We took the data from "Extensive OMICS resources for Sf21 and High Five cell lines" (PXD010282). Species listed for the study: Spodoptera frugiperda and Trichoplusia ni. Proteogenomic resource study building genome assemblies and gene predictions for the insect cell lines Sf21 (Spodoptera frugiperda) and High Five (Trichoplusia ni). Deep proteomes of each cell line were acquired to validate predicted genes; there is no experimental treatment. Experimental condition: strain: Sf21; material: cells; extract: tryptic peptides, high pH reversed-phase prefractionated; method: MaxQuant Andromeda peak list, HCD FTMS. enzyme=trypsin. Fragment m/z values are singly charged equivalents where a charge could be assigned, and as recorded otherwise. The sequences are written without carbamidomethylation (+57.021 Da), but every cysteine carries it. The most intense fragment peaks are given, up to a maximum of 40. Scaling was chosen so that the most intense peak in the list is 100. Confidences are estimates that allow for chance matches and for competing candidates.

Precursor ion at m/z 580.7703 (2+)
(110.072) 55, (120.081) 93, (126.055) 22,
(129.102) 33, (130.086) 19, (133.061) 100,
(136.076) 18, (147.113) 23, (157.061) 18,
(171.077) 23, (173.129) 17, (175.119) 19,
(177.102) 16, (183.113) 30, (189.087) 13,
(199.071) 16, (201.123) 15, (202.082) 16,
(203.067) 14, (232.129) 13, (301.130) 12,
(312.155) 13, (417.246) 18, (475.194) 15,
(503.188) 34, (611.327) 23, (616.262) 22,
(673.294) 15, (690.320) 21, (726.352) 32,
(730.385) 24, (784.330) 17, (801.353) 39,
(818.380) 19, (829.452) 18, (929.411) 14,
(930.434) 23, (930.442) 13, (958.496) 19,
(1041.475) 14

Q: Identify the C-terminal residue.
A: Asparagine, symbol N.

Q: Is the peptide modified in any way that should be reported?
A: No modifications to list.

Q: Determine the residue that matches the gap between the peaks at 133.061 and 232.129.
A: Spacing 99.068 -> valine (V), residue mass 99.068.

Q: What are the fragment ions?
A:
y1 +N	133.061
y2 +V	232.129
b2 +SD	203.067
b4 +YH	503.188
b6 +LG	673.294
b7 +Q	801.353
b8 +Q	929.411
b7-NH3	784.330
a4	475.194
Imm-H	110.072
Imm-Y	136.076

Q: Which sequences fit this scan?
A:
* SDYHLGQQVN (confidence 0.99)